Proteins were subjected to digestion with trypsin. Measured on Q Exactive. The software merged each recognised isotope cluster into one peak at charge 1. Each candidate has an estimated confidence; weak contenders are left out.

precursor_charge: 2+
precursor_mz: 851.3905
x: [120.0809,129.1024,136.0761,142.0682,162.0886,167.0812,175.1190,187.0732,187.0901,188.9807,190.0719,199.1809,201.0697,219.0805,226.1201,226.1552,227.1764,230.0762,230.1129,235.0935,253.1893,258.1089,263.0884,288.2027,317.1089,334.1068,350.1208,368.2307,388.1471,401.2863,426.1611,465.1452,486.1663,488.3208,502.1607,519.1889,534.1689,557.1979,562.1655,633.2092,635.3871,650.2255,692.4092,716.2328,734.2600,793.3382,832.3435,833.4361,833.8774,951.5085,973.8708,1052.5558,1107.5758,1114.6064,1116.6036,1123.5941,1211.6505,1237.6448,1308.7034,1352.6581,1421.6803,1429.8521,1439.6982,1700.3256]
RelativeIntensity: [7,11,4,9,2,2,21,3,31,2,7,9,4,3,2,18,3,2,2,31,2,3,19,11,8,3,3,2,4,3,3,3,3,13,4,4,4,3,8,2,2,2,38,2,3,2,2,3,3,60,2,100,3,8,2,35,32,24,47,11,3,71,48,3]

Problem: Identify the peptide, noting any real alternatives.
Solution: MMSDNATVC[+57.0215]GFSILR
Match probability: 99%

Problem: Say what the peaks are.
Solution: 1052.5558 is y9; 951.5085 is y8; 1439.6982 is y13; 692.4092 is y6; 1123.5941 is y10; 235.0935 is a2; 1237.6448 is y11; 175.1190 is y1; 263.0884 is b2; 488.3208 is y4; 1352.6581 is y12; 288.2027 is y2; 199.1809 is int IL-CO; 562.1655 is b5-NH3; 317.1089 is int SDN; 120.0809 is imm. F; 388.1471 is int SDNA; 201.0697 is int MS-H2O; 1421.6803 is y13-H2O; 401.2863 is y3; 334.1068 is int MSD; 465.1452 is b4; 350.1208 is b3; 227.1764 is int IL; 219.0805 is int MS; 230.0762 is int DN; 635.3871 is y5; 650.2255 is b6